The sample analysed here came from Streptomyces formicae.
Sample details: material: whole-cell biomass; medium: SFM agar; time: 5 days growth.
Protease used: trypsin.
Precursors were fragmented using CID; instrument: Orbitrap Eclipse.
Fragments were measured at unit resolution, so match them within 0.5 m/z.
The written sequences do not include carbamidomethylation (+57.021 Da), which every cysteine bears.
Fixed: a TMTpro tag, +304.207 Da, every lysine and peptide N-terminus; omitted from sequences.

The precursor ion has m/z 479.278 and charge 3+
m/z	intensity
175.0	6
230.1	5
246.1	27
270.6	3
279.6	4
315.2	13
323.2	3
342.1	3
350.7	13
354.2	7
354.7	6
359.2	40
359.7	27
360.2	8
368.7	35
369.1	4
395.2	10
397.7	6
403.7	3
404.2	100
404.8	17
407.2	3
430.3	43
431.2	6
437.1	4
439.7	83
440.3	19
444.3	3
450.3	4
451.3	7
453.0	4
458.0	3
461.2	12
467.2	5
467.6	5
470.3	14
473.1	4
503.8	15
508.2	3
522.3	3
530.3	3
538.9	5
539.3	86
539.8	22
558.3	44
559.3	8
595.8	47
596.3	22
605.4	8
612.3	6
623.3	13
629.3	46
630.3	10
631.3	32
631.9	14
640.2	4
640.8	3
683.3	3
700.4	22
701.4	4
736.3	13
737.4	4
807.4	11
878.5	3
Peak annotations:
175.0 → y1 +R
246.1 → y2 +A
359.2 → y3 +I
430.3 → y4 +A
558.3 → y5 +Q
629.3 → y6 +A
315.2 → y6(2+)
700.4 → y7 +A
350.7 → y7(2+)
407.2 → y8(2+) +L
623.3 → b4
736.3 → b5 +L
368.7 → b5(2+)
807.4 → b6 +A
404.2 → b6(2+)
878.5 → b7 +A
439.7 → b7(2+)
503.8 → b8(2+) +Q
539.3 → b9(2+) +A
595.8 → b10(2+) +I
631.3 → b11(2+) +A
612.3 → y6-NH3
470.3 → y10-H2O(2+)
461.2 → b2-H2O
605.4 → b4-H2O
395.2 → b6-H2O(2+)
508.2 → a3
431.2 → y4 13C
559.3 → y5 13C
630.3 → y6 13C
701.4 → y7 13C
737.4 → b5 13C
Top hit: SSGSLAAQAIAR
How sure: confident
Alternative assignments: nothing close
Modified residues: only the fixed ones; Bonds covered: 8 of 11; Taxon: Streptomyces formicae; Precursor neutral mass: 1434.812 Da; Residues the ladder does not order: S1-S4